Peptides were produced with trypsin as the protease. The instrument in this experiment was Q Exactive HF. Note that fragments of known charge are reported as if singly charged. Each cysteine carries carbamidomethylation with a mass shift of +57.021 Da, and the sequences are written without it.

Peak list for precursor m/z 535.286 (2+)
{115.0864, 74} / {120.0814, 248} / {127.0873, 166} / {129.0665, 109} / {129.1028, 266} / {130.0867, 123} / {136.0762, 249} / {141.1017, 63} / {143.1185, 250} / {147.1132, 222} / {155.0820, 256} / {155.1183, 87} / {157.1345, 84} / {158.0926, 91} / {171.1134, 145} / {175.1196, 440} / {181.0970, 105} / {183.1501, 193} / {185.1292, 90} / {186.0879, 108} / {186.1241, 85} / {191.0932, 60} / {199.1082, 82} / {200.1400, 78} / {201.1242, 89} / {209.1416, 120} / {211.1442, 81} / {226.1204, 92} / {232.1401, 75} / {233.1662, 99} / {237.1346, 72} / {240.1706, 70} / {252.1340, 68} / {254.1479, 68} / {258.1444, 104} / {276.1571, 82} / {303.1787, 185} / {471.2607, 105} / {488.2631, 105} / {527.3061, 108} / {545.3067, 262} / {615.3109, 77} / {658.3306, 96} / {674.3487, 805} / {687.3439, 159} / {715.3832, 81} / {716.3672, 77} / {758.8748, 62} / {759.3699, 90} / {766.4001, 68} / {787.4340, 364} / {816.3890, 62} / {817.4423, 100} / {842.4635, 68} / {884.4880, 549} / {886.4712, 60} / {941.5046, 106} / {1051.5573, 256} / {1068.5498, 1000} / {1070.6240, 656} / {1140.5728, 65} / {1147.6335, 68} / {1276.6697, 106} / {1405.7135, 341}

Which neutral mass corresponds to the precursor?
Take the m/z, subtract 1.00728, multiply what remains by 2, and you get 1068.557 Da.

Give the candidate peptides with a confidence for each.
{"GAGPIEEQLR": 0.99}

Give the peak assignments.
129.0665 -> b2, 158.0926 -> a3, 175.1196 -> y1, 186.0879 -> b3, 226.1204 -> int AGP, 471.2607 -> y8(2+), 545.3067 -> y4, 674.3487 -> y5, 787.4340 -> y6, 884.4880 -> y7, 941.5046 -> y8

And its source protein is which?
NADP-dependent oxidoreductase YfmJ (yfmJ2, A0ABY3Z0T9), residues 207 to 216.

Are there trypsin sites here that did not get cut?
There are none.

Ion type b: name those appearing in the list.
b2 and b3.

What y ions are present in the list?
y1, y4, y5, y6, y7 and y8.